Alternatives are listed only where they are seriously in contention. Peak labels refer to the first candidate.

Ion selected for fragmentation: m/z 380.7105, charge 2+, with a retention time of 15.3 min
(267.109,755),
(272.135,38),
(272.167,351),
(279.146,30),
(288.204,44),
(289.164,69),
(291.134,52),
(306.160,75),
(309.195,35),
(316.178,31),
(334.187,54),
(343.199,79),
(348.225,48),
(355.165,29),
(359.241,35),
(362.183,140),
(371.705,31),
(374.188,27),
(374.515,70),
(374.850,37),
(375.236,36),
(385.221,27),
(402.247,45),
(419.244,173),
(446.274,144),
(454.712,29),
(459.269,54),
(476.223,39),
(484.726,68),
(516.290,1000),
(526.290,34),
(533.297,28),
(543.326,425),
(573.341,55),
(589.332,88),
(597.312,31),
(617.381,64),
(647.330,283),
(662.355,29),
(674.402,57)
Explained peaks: 289.164: y3+ +GGR | 402.247: y4+ +I | 459.269: y5+ +G | 516.290: y6+ +G | 647.330: y7+ +M | 272.135: y3-NH3+ | 385.221: y4-NH3+ | 371.705: p-H2O++
Potential peptides: {"LMGGIGGR": "almost certain, 99%"}
Modified residues: none
Molecular formula: C31H57N11O9S
Monoisotopic mass: 759.4061 Da
From protein: GTPase HflX (hflX, Q1DCL0)
Residues: 326-333
Precursor neutral mass: 759.406 Da

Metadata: The sample is from Myxococcus xanthus DK 1622. Recorded for this sample: strain: DK1622 background; material: cells. The protease here was trypsin. Recorded with HCD fragmentation (instrument: Orbitrap Exploris 480).